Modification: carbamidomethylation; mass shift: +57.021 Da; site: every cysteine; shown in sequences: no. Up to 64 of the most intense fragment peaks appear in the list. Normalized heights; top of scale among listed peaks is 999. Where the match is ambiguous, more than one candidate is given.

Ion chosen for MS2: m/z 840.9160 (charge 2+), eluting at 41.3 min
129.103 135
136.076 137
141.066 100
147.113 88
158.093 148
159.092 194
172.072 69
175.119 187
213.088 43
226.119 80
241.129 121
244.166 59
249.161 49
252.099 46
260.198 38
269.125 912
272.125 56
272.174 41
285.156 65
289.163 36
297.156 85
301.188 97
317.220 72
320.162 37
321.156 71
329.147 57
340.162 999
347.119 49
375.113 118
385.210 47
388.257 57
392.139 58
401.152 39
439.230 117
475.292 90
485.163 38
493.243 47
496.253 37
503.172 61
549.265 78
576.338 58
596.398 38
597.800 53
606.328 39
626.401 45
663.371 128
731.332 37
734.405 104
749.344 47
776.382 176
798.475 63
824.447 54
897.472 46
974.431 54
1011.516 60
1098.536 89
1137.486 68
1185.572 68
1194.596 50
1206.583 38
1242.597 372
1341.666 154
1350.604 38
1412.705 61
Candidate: [Carbamyl]-PQAVGSSNYASTSAGLK (confidence 99%)
Mods: carbamylation on the N-terminus | Formula: C70H113N21O27 | Precursor mass error: +3.5 ppm | Cleavages seen: 16 of 16 | Protein match: BRISC complex subunit Abraxas 2 (ABRAXAS2, Q15018) | Residues: 334-350 | Species: Homo sapiens | Observed mass: 1679.817 Da
Peaks accounted for: y1-H2O 129.103 | imm Y 136.076 | b1 141.066 | y1 147.113 | a2 241.129 | b2-NH3 252.099 | y2 260.198 | b2 269.125 | y3 317.220 | b3 340.162 | y4 388.257 | b4 439.230 | y5 475.292 | b5 496.253 | y6 576.338 | y7 663.371 | y8 734.405 | y9 897.472 | y10 1011.516 | y11 1098.536 | y12 1185.572 | y13 1242.597 | y14 1341.666 | y15 1412.705

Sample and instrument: The sample analysed here came from Homo sapiens. The sample: clinical group: histologically normal; time: adult; material: CD4+ T cells; extract: basic reversed-phase peptide fractionation; method: basic reversed-phase fractionation, LTQ Orbitrap Elite; fraction: 17. Digestion: trypsin. Fragmentation type: HCD.